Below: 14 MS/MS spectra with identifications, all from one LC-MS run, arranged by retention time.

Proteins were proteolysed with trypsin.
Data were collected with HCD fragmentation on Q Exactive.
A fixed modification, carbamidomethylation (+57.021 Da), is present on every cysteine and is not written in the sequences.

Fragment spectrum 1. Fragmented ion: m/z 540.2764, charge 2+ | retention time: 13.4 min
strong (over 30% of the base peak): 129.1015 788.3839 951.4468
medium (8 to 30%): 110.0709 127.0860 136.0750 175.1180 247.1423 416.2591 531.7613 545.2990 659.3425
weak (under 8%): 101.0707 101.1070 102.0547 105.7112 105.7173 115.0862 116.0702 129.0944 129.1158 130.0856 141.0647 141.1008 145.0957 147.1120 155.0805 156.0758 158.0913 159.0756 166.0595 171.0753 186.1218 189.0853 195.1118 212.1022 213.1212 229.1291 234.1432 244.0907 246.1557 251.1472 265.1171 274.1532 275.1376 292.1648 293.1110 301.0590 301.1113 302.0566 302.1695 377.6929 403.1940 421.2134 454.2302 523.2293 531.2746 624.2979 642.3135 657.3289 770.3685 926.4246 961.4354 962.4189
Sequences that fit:
- KYENEGIAR [0.99]
Modified residues: none | Precursor error: -2.3 ppm | Intensity explained: 54%
Fragment matches: 101.11 is a1 | 102.05 is Imm-E | 136.08 is Imm-Y | 158.09 is y1-NH3 | 175.12 is y1 | 229.13 is y2-NH3 | 244.09 is int. EN | 246.16 is y2 | 265.12 is int. YE-CO | 274.15 is b2-H2O | 275.14 is b2-NH3 | 292.16 is b2 | 293.11 is int. YE | 301.11 is int. NEG | 403.19 is b3-H2O | 416.26 is y4 | 531.27 is precursor-H2O²⁺ | 531.76 is precursor-NH3²⁺ | 545.30 is y5 | 642.31 is y6-NH3 | 659.34 is y6 | 770.37 is y7-H2O | 788.38 is y7 | 951.45 is y8

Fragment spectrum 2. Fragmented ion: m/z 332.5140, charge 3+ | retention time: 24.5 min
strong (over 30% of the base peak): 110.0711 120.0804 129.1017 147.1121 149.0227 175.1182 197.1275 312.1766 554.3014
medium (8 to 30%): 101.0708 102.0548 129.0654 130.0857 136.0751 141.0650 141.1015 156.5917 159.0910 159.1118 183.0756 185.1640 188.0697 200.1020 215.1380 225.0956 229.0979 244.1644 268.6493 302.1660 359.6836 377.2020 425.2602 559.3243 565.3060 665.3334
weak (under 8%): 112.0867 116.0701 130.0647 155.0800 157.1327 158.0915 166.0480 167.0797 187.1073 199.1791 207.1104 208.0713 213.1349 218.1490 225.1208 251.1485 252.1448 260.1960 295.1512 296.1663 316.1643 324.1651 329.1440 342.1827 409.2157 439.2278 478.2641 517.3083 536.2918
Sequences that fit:
- ELAQEIHR [0.99]
Modified residues: none | Precursor error: +0.6 ppm | Intensity explained: 34%
Fragment matches: 101.07 is Imm-Q | 102.05 is a1 | 110.07 is Imm-H | 112.09 is Imm-R-NH3 | 156.59 is y2²⁺ | 158.09 is y1-NH3 | 175.12 is y1 | 213.13 is y3²⁺ | 215.14 is a2 | 225.12 is b2-H2O | 268.65 is y4-H2O²⁺ | 295.15 is y2-NH3 | 312.18 is y2 | 329.14 is int. AQE | 377.20 is y6²⁺ | 425.26 is y3 | 536.29 is y4-H2O | 554.30 is y4 | 665.33 is y5-NH3

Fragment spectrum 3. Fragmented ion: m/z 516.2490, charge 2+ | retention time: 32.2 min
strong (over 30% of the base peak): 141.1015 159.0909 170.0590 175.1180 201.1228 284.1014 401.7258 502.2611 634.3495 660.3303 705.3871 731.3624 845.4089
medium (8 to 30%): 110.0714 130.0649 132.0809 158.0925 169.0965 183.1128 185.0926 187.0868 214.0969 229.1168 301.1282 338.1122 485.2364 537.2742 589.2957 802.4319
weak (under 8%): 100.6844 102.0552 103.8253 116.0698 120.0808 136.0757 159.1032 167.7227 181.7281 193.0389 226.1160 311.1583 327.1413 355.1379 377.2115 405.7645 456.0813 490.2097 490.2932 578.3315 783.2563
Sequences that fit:
- WNAASPTER [0.99]
Modified residues: none | Precursor error: +0.2 ppm | Intensity explained: 40%
Fragment matches: 102.06 is Imm-E | 158.09 is y1-NH3 | 159.09 is Imm-W | 175.12 is y1 | 284.10 is b2-NH3 | 301.13 is b2 | 355.14 is b3-NH3 | 485.24 is y4-NH3 | 502.26 is y4 | 589.30 is y5 | 660.33 is y6 | 731.36 is y7 | 845.41 is y8
Likely interfering peptide: EVPAGSLTTR, charge 2, m/z 515.78; its peaks: 229.12 is b2 | 377.21 is y3 | 490.29 is y4 | 634.35 is y6 | 705.39 is y7

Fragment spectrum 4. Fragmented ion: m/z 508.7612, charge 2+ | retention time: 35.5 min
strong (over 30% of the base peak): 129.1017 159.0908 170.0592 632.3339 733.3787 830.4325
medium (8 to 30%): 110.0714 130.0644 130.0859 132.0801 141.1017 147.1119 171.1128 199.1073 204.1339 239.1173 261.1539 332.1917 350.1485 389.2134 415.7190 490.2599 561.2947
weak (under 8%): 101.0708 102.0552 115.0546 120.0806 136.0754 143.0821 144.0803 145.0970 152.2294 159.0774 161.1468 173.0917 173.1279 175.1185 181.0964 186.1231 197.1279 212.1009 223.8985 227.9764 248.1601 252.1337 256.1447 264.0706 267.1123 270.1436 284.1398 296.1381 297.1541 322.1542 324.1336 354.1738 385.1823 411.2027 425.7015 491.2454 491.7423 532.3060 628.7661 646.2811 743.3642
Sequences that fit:
- WPTAATGAGGK [0.99]
Modified residues: none | Precursor error: -0.8 ppm | Intensity explained: 57%
Fragment matches: 129.10 is y1-H2O | 130.09 is y1-NH3 | 143.08 is int. AA | 145.10 is int. TA-CO | 147.11 is y1 | 159.08 is int. TG | 159.09 is Imm-W | 171.11 is int. PT-CO | 173.09 is int. TA | 181.10 is int. PT-H2O | 186.12 is y2-H2O | 199.11 is int. PT | 204.13 is y2 | 252.13 is int. PTA-H2O | 256.14 is a2 | 261.15 is y3 | 270.14 is int. PTA | 284.14 is b2 | 332.19 is y4 | 385.18 is b3 | 389.21 is y5 | 415.72 is y10²⁺ | 490.26 is y6 | 561.29 is y7 | 632.33 is y8 | 733.38 is y9 | 830.43 is y10

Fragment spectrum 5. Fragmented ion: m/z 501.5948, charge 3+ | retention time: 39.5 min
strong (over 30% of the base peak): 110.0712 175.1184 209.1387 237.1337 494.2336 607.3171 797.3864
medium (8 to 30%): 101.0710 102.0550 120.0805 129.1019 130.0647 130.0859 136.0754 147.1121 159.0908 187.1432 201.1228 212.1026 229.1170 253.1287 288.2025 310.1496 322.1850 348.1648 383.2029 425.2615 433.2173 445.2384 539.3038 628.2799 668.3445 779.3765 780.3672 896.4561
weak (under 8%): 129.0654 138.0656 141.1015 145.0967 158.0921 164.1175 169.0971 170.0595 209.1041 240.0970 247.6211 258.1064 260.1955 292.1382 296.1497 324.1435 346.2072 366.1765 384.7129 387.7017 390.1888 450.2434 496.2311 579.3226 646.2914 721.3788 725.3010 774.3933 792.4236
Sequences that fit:
- HVEQLVEENHLR [0.99]
Modified residues: none | Precursor error: -0.8 ppm | Intensity explained: 60%
Fragment matches: 101.07 is Imm-Q | 102.06 is Imm-E | 110.07 is Imm-H | 158.09 is y1-NH3 | 175.12 is y1 | 201.12 is int. VE-CO | 209.14 is a2 | 229.12 is int. VE | 237.13 is b2 | 240.10 is int. EQ-H2O | 247.62 is b4²⁺ | 258.11 is int. EQ | 288.20 is y2 | 348.16 is b3-H2O | 366.18 is b3 | 390.19 is y6-H2O²⁺ | 425.26 is y3 | 494.23 is b4 | 539.30 is y4 | 579.32 is a5 | 607.32 is b5 | 668.34 is y5 | 779.38 is y6-H2O | 780.37 is y6-NH3 | 797.39 is y6 | 896.46 is y7

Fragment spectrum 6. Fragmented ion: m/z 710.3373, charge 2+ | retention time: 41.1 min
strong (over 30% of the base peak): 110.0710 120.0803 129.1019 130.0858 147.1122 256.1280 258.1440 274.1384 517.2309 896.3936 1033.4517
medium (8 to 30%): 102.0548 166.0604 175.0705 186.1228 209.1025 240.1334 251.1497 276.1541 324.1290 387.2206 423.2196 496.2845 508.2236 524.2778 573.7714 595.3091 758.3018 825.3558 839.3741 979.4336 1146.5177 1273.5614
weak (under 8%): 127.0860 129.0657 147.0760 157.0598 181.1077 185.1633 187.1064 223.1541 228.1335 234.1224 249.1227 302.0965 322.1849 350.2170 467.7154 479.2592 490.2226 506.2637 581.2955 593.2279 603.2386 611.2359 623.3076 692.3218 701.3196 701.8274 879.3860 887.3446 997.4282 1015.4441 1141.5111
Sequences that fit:
- SSVIHADEGTFEK [0.99]
Modified residues: none | Precursor error: -5.4 ppm | Intensity explained: 87%
Fragment matches: 102.05 is Imm-E | 110.07 is Imm-H | 120.08 is Imm-F | 129.10 is y1-H2O | 130.09 is y1-NH3 | 147.08 is a2 | 147.11 is y1 | 157.06 is b2-H2O | 175.07 is b2 | 181.11 is int. HA-CO | 187.11 is int. SV | 209.10 is int. HA | 223.15 is int. IH-CO | 249.12 is int. TF | 251.15 is int. IH | 256.13 is b3-H2O | 258.14 is y2-H2O | 274.14 is b3 | 276.15 is y2 | 302.10 is int. DEG | 322.18 is int. IHA | 324.13 is int. HAD | 350.22 is int. VIH | 387.22 is b4 | 423.22 is y3 | 490.22 is b10-H2O²⁺ | 496.28 is a5 | 506.26 is b5-H2O | 508.22 is y9-H2O²⁺ | 517.23 is y9²⁺ | 524.28 is b5 | 573.77 is y10²⁺ | 581.30 is y5 | 595.31 is b6 | 623.31 is y11²⁺ | 692.32 is y6-H2O | 701.83 is precursor-NH3²⁺ | 825.36 is y7 | 839.37 is b8 | 896.39 is b9 | 979.43 is b10-H2O | 1015.44 is y9-H2O | 1033.45 is y9 | 1273.56 is b12

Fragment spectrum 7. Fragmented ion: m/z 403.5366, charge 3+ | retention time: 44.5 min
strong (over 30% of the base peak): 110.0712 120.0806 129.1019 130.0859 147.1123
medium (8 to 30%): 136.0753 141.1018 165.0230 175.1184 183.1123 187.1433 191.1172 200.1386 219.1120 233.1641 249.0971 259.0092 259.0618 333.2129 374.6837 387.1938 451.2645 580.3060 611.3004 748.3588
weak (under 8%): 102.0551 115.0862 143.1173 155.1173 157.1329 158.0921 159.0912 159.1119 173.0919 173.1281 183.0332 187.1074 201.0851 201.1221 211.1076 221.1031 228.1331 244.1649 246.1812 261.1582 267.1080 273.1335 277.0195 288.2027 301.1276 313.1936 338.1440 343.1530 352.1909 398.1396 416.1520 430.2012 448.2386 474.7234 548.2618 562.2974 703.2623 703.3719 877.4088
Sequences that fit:
- LFAEHYDSVK [0.99]
Modified residues: none | Precursor error: +0.5 ppm | Intensity explained: 64%
Fragment matches: 102.06 is Imm-E | 110.07 is Imm-H | 120.08 is Imm-F | 129.10 is y1-H2O | 130.09 is y1-NH3 | 136.08 is Imm-Y | 147.11 is y1 | 159.11 is int. SV-CO | 173.09 is int. AE-CO | 187.11 is int. SV | 191.12 is int. FA-CO | 201.09 is int. AE | 219.11 is int. FA | 233.16 is a2 | 246.18 is y2 | 249.10 is int. EH-H2O | 261.16 is b2 | 267.11 is int. EH | 273.13 is int. HY-CO | 301.13 is int. HY | 333.21 is y3 | 338.14 is int. AEH | 374.68 is y6²⁺ | 416.15 is int. HYD | 430.20 is y7-H2O²⁺ | 448.24 is y4 | 474.72 is y8²⁺ | 548.26 is y9²⁺ | 611.30 is y5 | 748.36 is y6 | 877.41 is y7

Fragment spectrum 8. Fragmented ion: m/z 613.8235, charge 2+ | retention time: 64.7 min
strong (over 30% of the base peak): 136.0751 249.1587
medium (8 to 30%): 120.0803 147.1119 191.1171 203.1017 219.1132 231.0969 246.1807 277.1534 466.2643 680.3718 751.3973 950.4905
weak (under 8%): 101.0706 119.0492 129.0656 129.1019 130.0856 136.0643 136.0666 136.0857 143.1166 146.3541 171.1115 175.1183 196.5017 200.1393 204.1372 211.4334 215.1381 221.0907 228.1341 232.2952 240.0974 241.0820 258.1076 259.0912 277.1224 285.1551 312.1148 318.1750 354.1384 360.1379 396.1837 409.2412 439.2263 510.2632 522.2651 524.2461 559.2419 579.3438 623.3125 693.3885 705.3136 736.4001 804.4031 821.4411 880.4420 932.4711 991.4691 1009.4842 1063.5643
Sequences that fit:
- YLEQNLGYVK [0.99]
Modified residues: none | Precursor error: -1.5 ppm | Intensity explained: 56%
Fragment matches: 101.07 is Imm-Q | 129.10 is y1-H2O | 130.09 is y1-NH3 | 136.08 is Imm-Y | 143.12 is int. LG-CO | 147.11 is y1 | 171.11 is int. LG | 200.14 is int. NL-CO | 221.09 is int. GY | 228.13 is int. NL | 240.10 is int. EQ-H2O | 246.18 is y2 | 249.16 is a2 | 258.11 is int. EQ | 277.15 is b2 | 285.16 is int. NLG | 409.24 is y3 | 466.26 is y4 | 579.34 is y5 | 693.39 is y6 | 821.44 is y7 | 932.47 is y8-H2O | 950.49 is y8 | 1063.56 is y9
Likely interfering peptide: AFEEAGIAYTR, charge 2, m/z 614.30; its peaks: 175.12 is y1 | 219.11 is b2 | 439.23 is y3 | 510.26 is y4 | 680.37 is y6 | 880.44 is y8 | 1009.48 is y9

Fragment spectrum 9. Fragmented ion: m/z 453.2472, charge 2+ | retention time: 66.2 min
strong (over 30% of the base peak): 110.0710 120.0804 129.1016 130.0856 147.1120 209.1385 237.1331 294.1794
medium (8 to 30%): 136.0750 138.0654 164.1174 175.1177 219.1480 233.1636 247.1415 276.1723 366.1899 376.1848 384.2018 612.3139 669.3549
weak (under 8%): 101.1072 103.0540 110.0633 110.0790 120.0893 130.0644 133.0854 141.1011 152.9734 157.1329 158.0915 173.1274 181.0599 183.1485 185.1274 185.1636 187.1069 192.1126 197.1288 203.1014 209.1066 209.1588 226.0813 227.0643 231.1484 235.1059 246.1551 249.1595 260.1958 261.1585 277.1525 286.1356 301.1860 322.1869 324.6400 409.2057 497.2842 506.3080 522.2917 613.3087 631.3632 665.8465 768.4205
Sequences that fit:
- HVFLDFK [0.99]
Modified residues: none | Precursor error: -0.9 ppm | Intensity explained: 76%
Fragment matches: 101.11 is Imm-K | 110.07 is Imm-H | 120.08 is Imm-F | 129.10 is y1-H2O | 130.09 is y1-NH3 | 147.11 is y1 | 209.14 is a2 | 219.15 is int. VF-CO | 233.16 is int. FL-CO | 237.13 is b2 | 247.14 is int. VF | 261.16 is int. FL | 277.15 is y2-NH3 | 294.18 is y2 | 366.19 is b3-H2O | 376.18 is int. FLD | 384.20 is b3 | 409.21 is y3 | 497.28 is b4 | 522.29 is y4 | 612.31 is b5 | 669.35 is y5 | 768.42 is y6

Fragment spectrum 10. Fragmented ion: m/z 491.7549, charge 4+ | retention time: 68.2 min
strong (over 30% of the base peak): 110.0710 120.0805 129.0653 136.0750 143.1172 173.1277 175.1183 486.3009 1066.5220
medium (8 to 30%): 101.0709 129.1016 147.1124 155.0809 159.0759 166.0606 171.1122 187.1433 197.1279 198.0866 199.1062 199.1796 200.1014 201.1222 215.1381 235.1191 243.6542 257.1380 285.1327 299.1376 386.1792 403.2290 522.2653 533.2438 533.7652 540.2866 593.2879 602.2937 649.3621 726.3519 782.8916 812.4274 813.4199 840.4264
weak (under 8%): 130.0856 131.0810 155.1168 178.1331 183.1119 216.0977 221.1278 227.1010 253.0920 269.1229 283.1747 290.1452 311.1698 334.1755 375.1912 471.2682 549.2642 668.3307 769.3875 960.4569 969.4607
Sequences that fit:
- AGASIITFHPEATQHIDR [0.99]
Modified residues: none | Precursor error: -0.3 ppm | Intensity explained: 65%
Fragment matches: 101.07 is a2 | 110.07 is Imm-H | 120.08 is Imm-F | 129.07 is b2 | 131.08 is int. AS-CO | 159.08 is int. AS | 173.13 is int. SI-CO | 175.12 is y1 | 183.11 is int. SI-H2O | 187.14 is int. IT-CO | 197.13 is int. IT-H2O | 198.09 is int. GAS-H2O | 199.11 is int. PE-CO | 200.10 is b3 | 201.12 is int. SI | 215.14 is int. IT | 216.10 is int. GAS | 227.10 is int. PE | 235.12 is int. HP | 257.14 is y6³⁺ | 269.12 is b4-H2O | 285.13 is int. FH | 290.15 is y2 | 386.18 is int. TFH | 403.23 is y3 | 522.27 is y13³⁺ | 533.77 is y9²⁺ | 540.29 is y4 | 593.29 is y10-H2O²⁺ | 602.29 is y10²⁺ | 726.35 is y12²⁺ | 769.39 is y6 | 782.89 is y13²⁺ | 840.43 is y7 | 969.46 is y8 | 1066.52 is y9

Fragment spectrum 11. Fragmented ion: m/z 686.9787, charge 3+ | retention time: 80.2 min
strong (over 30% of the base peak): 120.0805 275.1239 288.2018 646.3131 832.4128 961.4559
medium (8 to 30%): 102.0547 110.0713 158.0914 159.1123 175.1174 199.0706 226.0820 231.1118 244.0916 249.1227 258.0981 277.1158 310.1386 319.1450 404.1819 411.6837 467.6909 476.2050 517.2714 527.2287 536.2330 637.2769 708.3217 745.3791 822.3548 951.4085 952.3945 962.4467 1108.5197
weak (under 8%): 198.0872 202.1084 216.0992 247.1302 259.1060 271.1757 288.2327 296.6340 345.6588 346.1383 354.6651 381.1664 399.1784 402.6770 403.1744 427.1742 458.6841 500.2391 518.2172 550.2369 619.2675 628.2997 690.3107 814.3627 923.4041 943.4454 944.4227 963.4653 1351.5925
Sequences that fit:
- HHFNTANEFESVENDLR [0.99]
Modified residues: none | Precursor error: -2.4 ppm | Intensity explained: 86%
Fragment matches: 102.05 is Imm-E | 110.07 is Imm-H | 120.08 is Imm-F | 158.09 is y1-NH3 | 175.12 is y1 | 198.09 is int. NT-H2O | 216.10 is int. NT | 226.08 is int. NE-H2O | 244.09 is int. NE | 247.13 is a2 | 249.12 is int. EF-CO | 259.11 is int. EF-H2O | 271.18 is y2-NH3 | 275.12 is b2 | 277.12 is int. EF | 288.20 is y2 | 310.14 is b5-H2O²⁺ | 319.15 is b5²⁺ | 345.66 is b6-H2O²⁺ | 354.67 is b6²⁺ | 399.18 is int. HFN | 402.68 is b7-H2O²⁺ | 403.17 is b7-NH3²⁺ | 404.18 is b3-H2O | 411.68 is b7²⁺ | 467.69 is b8-NH3²⁺ | 476.21 is b8²⁺ | 500.24 is y4-NH3 | 517.27 is y4 | 518.22 is b4-H2O | 536.23 is b4 | 619.27 is b5-H2O | 628.30 is y5-H2O | 637.28 is b5 | 646.31 is y5 | 690.31 is b6-H2O | 708.32 is b6 | 745.38 is y6 | 822.35 is b7 | 832.41 is y7 | 923.40 is a8 | 943.45 is y8-H2O | 944.42 is y8-NH3 | 951.41 is b8 | 961.46 is y8 | 1108.52 is y9 | 1351.59 is y11

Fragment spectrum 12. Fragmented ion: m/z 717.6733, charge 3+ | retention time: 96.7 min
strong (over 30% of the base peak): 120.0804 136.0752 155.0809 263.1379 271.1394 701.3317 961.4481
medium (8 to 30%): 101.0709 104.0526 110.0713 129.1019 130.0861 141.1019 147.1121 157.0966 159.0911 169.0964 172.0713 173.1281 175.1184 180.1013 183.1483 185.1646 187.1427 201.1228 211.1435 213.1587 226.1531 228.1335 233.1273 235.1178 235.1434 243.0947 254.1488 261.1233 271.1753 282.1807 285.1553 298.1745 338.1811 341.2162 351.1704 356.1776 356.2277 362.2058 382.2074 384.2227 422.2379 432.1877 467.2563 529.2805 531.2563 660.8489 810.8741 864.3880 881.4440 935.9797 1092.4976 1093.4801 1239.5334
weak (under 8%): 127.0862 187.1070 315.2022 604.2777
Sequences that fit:
- VGNLM[Oxidation]PGVQFMPYPHEYR [0.99]
Modified residues: oxidation on M5 | Precursor error: -4.5 ppm | Intensity explained: 61%
Fragment matches: 101.07 is Imm-Q | 104.05 is Imm-M | 110.07 is Imm-H | 120.08 is Imm-F | 127.09 is int. PG-CO | 129.10 is a2 | 136.08 is Imm-Y | 155.08 is int. PG | 157.10 is b2 | 172.07 is int. GN | 175.12 is y1 | 228.13 is int. NL | 235.12 is int. PH | 254.15 is int. PGV | 261.12 is int. LM[Oxidation] | 271.14 is b3 | 285.16 is int. GNL | 338.18 is y2 | 351.17 is y5²⁺ | 356.23 is a4 | 382.21 is int. PGVQ | 384.22 is b4 | 432.19 is int. GNLM[Oxidation] | 467.26 is b5-CH4SO | 531.26 is b5 | 604.28 is y4 | 701.33 is y5 | 810.87 is y13²⁺ | 864.39 is y6 | 961.45 is y7 | 1092.50 is y8

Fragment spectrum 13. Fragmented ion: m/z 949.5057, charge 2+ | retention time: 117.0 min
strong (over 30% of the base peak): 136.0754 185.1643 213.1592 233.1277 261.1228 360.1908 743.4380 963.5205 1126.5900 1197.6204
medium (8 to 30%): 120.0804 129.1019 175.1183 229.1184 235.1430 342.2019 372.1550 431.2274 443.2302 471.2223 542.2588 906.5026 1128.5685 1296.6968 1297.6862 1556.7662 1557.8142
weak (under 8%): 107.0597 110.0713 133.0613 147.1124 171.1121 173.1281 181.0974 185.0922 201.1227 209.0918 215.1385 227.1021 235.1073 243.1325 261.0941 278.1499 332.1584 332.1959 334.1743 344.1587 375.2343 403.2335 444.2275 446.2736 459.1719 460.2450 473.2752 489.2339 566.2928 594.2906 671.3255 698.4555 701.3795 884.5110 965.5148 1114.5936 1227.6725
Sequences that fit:
- IEDDVVITEGEPLVLTR [0.90]
Modified residues: none | Precursor error: -4.0 ppm | Intensity explained: 6%
Fragment matches: 175.12 is y1 | 215.14 is a2 | 243.13 is b2 | 671.33 is b6 | 698.46 is y6 | 884.51 is y8 | 1114.59 is y10 | 1227.67 is y11

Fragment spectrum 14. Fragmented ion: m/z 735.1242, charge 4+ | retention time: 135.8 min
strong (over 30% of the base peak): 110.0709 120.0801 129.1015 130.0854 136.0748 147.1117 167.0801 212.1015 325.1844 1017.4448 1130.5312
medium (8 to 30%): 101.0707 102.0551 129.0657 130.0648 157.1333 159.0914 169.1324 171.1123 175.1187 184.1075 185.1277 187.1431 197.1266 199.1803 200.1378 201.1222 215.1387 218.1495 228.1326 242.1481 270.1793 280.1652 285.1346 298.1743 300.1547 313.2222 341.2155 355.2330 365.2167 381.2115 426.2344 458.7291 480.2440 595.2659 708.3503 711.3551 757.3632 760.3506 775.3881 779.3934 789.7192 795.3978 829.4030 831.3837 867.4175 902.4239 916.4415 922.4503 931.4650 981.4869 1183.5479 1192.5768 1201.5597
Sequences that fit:
- GAPNLTPSTHTTLEVFNLQHAIDDFAK [0.90]
Modified residues: none | Precursor error: +0.3 ppm | Intensity explained: 46%
Fragment matches: 101.07 is a2 | 102.06 is Imm-E | 110.07 is Imm-H | 120.08 is Imm-F | 129.07 is b2 | 129.10 is y1-H2O | 130.09 is y1-NH3 | 147.11 is y1 | 200.14 is y2-H2O | 201.12 is y2-NH3 | 218.15 is y2 | 300.15 is int. AID | 325.18 is int. PNL | 365.22 is y3 | 426.23 is int. PNLT | 458.73 is y8²⁺ | 480.24 is y4 | 595.27 is y5 | 708.35 is y6 | 779.39 is y7 | 795.40 is y21³⁺ | 916.44 is y8 | 922.45 is y16-NH3²⁺ | 981.49 is y17²⁺ | 1192.58 is y21²⁺